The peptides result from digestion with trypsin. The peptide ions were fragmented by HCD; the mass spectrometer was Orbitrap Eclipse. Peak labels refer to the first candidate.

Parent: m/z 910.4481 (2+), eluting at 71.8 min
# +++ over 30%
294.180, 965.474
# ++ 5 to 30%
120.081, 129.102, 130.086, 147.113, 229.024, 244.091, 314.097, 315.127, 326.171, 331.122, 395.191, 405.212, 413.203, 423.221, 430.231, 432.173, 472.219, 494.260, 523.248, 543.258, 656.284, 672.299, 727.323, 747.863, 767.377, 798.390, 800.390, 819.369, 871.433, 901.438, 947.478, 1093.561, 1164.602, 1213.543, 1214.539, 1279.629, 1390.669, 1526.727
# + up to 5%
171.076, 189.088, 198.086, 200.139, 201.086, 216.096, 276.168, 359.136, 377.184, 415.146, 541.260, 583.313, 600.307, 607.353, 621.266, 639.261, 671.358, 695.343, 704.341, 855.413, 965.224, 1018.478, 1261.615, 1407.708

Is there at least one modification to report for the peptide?
Yes; cyclisation to pyroglutamate on the N-terminus and carbamidomethylation on C11.

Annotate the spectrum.
147.113 y1 +K
294.180 y2 +F
423.221 y3 +E
494.260 y4 +A
607.353 y5 +L
767.377 y6 +C(cam)
965.474 y8 +PT
1093.561 y9 +K
1164.602 y10 +A
1279.629 y11 +D
1407.708 y12 +Q
704.341 y12^2
747.863 y13^2 +S
798.390 y14^2 +T
326.171 b3 +(pyro)-QLT
413.203 b4 +S
541.260 b5 +Q
656.284 b6 +D
727.323 b7 +A
855.413 b8 +K
1213.543 b11 +PTC(cam)
1526.727 b14 +LAE
129.102 y1-18
130.086 y1-17
276.168 y2-18
405.212 y3-18
947.478 y8-18
1261.615 y11-18
1390.669 y12-17
695.343 y12-18^2
395.191 b4-18
523.248 b5-18
639.261 b6-17
901.438 precursor-18^2
171.076 internal-TS-18
189.088 internal-TS
198.086 internal-SQ-18
200.139 internal-AK
201.086 internal-AE
216.096 internal-SQ
244.091 internal-QD
315.127 internal-QDA
331.122 internal-SQD
359.136 internal-PTC(cam)
430.231 internal-LTSQ
432.173 internal-TSQD
472.219 internal-PTC(cam)L
543.258 internal-PTC(cam)LA
672.299 internal-PTC(cam)LAE
120.081 F immonium
1214.539 b11+i

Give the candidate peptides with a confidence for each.
(pyro)-QLTSQDAKPTC(cam)LAEFK
Probability: 99%

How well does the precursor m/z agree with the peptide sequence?
With a calculated m/z of 910.4484, the error comes to -0.3 ppm.

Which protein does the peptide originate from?
Protein-tyrosine kinase 2-beta (PTK2B, Q14289), residues 288 to 303.

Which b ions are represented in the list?
b3, b4, b5, b6, b7, b8, b11 and b14.